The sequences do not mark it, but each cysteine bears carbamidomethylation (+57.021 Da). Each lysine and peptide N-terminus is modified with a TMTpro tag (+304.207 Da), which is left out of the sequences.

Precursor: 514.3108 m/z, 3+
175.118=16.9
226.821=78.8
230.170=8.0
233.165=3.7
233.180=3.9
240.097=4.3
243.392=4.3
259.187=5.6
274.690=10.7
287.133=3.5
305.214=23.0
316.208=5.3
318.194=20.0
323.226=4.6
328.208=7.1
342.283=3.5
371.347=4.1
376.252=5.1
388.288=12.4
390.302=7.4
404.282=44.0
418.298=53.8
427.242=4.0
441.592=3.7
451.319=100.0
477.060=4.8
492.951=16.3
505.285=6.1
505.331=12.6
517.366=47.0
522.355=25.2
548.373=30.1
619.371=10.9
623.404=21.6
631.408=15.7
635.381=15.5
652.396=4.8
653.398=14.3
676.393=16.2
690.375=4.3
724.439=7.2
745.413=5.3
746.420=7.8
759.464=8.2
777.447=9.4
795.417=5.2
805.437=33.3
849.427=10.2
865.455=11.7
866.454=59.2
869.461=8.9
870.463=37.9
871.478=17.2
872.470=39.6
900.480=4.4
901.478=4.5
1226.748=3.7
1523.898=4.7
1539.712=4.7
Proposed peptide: LSNGELTAK - confident, 99%
PTMs: only the fixed ones | Formula: C55[13C]14H119N13[15N]4O21 | Monoisotopic mass: 1539.9118 Da | Precursor error: -0.8 ppm | Backbone bonds with an ion: 8 of 8 | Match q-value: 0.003 | Measured neutral mass: 1539.911 Da | Stretches of unproven order: none
Fragment assignments:
| m/z | ion |
|---|---|
| 305.214 | whole tag |
| 390.302 | a(1) |
| 418.298 | b(1) |
| 451.319 | y(1) |
| 505.331 | b(2) |
| 522.355 | y(2) |
| 619.371 | b(3) |
| 623.404 | y(3) |
| 676.393 | b(4) |
| 777.447 | a(5) |
| 805.437 | b(5) |

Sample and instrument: Protease: trypsin. These spectra were measured on Orbitrap Fusion Lumos.